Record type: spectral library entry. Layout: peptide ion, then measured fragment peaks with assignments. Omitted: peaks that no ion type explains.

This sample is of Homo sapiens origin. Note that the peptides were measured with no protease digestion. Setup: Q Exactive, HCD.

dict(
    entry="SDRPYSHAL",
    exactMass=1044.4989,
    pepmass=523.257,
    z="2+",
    msms={422.19: (100, "b7++"), 110.07: (74, "imm. H"), 457.71: (61, "b8++"), 706.31: (45, "b6"), 86.10: (42, "imm. L/I"), 413.18: (28, "b7-H2O++"), 132.10: (26, "y1"), 203.14: (24, "y2"), 843.37: (24, "b7"), 688.30: (13, "b6-H2O"), 514.25: (9, "precursor-H2O++"), 359.17: (9, "b3"), 619.28: (8, "b5"), 340.20: (8, "y3"), 136.07: (8, "imm. Y"), 815.37: (7, "a7"), 687.35: (6, "y6"), 678.32: (5, "a6")}
)
Confidence: very likely, 95%

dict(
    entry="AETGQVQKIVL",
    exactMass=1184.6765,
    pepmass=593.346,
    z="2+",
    msms={86.10: (100, "imm. L/I"), 955.52: (40, "b9"), 201.09: (32, "b2"), 231.17: (28, "y2"), 132.10: (25, "y1"), 842.44: (22, "b8"), 173.09: (21, "a2"), 714.34: (13, "b7"), 84.08: (12, "imm. K-NH3"), 102.06: (12, "imm. E"), 231.10: (11, "internal ET"), 586.28: (10, "b6"), 421.72: (10, "b8++"), 84.05: (9, "imm. E-H2O"), 101.07: (8, "imm. Q"), 487.21: (7, "b5"), 257.16: (7, "internal QK"), 1054.60: (7, "b10"), 287.13: (6, "internal TGQ"), 937.52: (6, "b9-H2O"), 356.23: (6, "internal VQK"), 302.14: (6, "b3"), 203.10: (6, "internal ET-CO"), 469.31: (5, "internal VQKI"), 985.61: (5, "y9"), 699.47: (5, "y6"), 159.08: (5, "internal TG"), 472.35: (5, "y4"), 696.33: (5, "b7-H2O"), 186.09: (5, "internal GQ"), 600.41: (5, "y5"), 228.13: (5, "internal QV"), 213.09: (5, "internal ET-H2O"), 884.56: (4, "y8"), 413.21: (4, "b8-NH3++"), 478.27: (4, "b9++"), 469.20: (4, "b5-H2O"), 213.16: (4, "y2-H2O"), 584.84: (4, "precursor-NH3++"), 412.71: (4, "b8-H2O++"), 386.20: (3, "internal TGQV"), 568.27: (3, "b6-H2O")}
)
Confidence: near certain, 99%

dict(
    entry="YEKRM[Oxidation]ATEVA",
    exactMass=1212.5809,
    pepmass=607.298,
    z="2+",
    msms={562.77: (100, "b9++"), 513.24: (100, "b8++"), 575.30: (85, "precursor-CH4SO++"), 136.08: (53, "imm. Y"), 1025.47: (37, "b8"), 189.12: (36, "y2"), 293.11: (35, "b2"), 265.12: (34, "a2"), 961.47: (28, "b8-CH4SO"), 504.23: (27, "b8-H2O++"), 553.77: (24, "b9-H2O++"), 461.24: (23, "y8++"), 472.24: (17, "y5-H2O"), 598.29: (17, "precursor-H2O++"), 832.44: (16, "b7-CH4SO"), 795.39: (16, "b6"), 84.08: (13, "imm. K-NH3"), 573.29: (12, "y6-CH4SO"), 490.24: (12, "y5"), 448.72: (12, "b7++"), 84.05: (11, "imm. E-H2O"), 921.49: (7, "y8"), 90.06: (7, "y1"), 102.06: (6, "imm. E"), 896.44: (6, "b7"), 439.71: (6, "b7-H2O++"), 793.38: (6, "y7"), 878.43: (5, "b7-H2O"), 724.35: (5, "b5"), 300.16: (4, "y3-H2O"), 525.77: (4, "y9++")}
)
Confidence: near certain, 99%

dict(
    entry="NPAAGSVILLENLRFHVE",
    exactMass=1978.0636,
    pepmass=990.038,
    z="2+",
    msms={1269.70: (100, "y10"), 1382.78: (97, "y11"), 1156.61: (97, "y9"), 981.53: (87, "precursor-NH3++"), 579.29: (81, "b7-H2O"), 1043.53: (78, "y8"), 1625.90: (74, "y14"), 212.10: (72, "b2"), 866.98: (67, "b16++"), 916.52: (56, "b17++"), 710.38: (53, "b8"), 283.14: (52, "b3"), 354.18: (52, "b4"), 914.48: (48, "y7"), 981.04: (45, "precursor-H2O++"), 1696.95: (42, "y15"), 933.01: (42, "y17++"), 498.23: (38, "b6"), 687.36: (35, "y5"), 1481.85: (34, "y12"), 597.30: (33, "b7"), 384.19: (30, "y3"), 1568.89: (29, "y13"), 480.22: (27, "b6-H2O"), 297.15: (27, "internal PAAG"), 337.15: (27, "b4-NH3"), 823.47: (27, "b9"), 531.26: (26, "y4"), 411.20: (24, "b5"), 266.11: (23, "b3-NH3"), 1026.50: (22, "y8-NH3"), 394.17: (18, "b5-NH3"), 800.44: (18, "y6")}
)
Confidence: near certain, 99%

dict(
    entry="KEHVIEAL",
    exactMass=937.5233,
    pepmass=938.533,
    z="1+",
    msms={607.36: (100, "b5"), 494.27: (99, "b4"), 807.44: (87, "b7"), 736.40: (85, "b6"), 681.39: (34, "y6"), 395.20: (30, "b3"), 237.13: (29, "internal HV"), 579.36: (24, "a5"), 366.18: (18, "internal EHV"), 466.28: (17, "a4"), 479.26: (13, "internal EHVI"), 708.41: (12, "a6"), 110.07: (12, "imm. H"), 84.08: (11, "imm. K-NH3"), 350.22: (10, "internal HVI"), 86.10: (10, "imm. L/I"), 779.44: (10, "a7"), 718.39: (10, "b6-H2O"), 789.43: (9, "b7-H2O"), 921.51: (9, "precursor-NH3"), 589.35: (9, "b5-H2O"), 476.26: (8, "b4-H2O"), 72.08: (7, "imm. V"), 209.14: (6, "internal HV-CO"), 258.15: (6, "b2"), 102.06: (2, "imm. E"), 243.13: (2, "internal IE"), 590.33: (2, "b5-NH3"), 348.17: (2, "internal EHV-H2O")}
)
Confidence: near certain, 99%